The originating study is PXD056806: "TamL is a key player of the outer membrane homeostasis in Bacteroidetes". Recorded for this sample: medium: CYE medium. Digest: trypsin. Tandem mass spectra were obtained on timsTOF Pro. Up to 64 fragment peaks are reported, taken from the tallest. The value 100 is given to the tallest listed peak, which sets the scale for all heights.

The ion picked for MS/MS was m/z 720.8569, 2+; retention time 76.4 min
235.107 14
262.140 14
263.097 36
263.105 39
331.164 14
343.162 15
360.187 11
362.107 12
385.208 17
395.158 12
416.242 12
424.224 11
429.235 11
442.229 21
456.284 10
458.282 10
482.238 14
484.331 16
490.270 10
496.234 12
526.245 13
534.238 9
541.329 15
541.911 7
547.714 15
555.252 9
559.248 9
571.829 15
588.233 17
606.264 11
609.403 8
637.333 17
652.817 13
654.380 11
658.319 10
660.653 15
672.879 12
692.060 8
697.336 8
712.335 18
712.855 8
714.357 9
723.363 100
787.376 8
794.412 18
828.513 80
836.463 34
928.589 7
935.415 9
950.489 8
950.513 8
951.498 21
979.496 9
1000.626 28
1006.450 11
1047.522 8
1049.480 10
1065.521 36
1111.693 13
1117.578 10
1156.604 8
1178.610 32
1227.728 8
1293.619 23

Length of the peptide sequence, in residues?
12 amino acid residues.

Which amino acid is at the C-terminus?
Residue: lysine (K).

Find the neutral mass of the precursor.
Evaluating 2 × (m/z − 1.00728) gives 1439.699 Da.

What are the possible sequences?
* FDLDNLSFNLDK [0.99]

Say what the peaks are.
y6 = 723.363, b2 = 263.105, y9 = 1065.521, y7 = 836.463, y10 = 1178.610, y11 = 1293.619, parent-NH3++ = 712.335, b5-NH3 = 588.233, LDN internal = 343.162, a2 = 235.107, y2 = 262.140, b8-NH3 = 935.415, y8 = 950.489, b7-H2O = 787.376, y9-H2O = 1047.522

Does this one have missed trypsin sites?
No.

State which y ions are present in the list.
y2, y6, y7, y8, y9, y10 and y11.

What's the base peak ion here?
m/z 723.363, ion y6, the last 6 residues (SFNLDK), charge 1+.

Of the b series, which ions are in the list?
b2.